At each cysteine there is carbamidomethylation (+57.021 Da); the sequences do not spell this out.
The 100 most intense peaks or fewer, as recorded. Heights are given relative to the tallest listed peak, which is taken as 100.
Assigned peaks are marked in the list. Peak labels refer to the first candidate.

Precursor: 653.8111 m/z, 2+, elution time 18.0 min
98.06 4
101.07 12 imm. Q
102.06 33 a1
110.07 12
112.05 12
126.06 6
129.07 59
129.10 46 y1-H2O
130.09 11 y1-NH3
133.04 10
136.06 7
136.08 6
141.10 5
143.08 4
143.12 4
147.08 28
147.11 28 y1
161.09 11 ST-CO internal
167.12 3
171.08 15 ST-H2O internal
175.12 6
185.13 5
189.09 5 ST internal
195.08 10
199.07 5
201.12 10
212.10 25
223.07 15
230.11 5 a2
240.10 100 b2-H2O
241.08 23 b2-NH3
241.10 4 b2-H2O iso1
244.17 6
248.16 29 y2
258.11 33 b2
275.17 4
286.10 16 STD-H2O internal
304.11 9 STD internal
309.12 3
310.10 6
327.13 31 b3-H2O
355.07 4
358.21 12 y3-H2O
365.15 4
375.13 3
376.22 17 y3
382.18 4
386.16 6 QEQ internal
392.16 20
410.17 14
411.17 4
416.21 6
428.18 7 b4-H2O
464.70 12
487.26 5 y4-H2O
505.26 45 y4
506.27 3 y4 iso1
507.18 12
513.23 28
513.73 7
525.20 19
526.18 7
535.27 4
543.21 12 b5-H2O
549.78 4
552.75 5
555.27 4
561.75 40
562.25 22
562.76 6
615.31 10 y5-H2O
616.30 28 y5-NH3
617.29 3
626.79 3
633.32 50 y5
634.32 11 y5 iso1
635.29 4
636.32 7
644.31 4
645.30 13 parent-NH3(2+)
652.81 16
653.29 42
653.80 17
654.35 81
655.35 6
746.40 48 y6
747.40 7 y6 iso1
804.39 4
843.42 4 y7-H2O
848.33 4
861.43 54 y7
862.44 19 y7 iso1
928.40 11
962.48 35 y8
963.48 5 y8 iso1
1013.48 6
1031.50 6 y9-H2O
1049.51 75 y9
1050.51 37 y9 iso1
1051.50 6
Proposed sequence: EQSTDIQEQTK 99%
Molecular formula: C52H87N15O24; Calculated monoisotopic mass: 1305.6048 Da; Intensity explained: 57%; From protein: 20S proteasome alpha subunit 7 (GL50803_0011486, A0A644F0P9); Position in protein: 260-270; Species: Giardia intestinalis; Observed mass: 1305.608 Da

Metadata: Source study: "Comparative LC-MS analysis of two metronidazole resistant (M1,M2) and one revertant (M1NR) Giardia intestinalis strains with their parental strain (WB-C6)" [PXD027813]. Sample origin: Giardia lamblia ATCC 50803. The sample: material: trophozoite cells; medium: TYI-S-33; strain: WB-C6; genotype: parental, metronidazole sensitive. Proteins were digested with trypsin. MS instrument: Q Exactive Plus | fragmentation: HCD.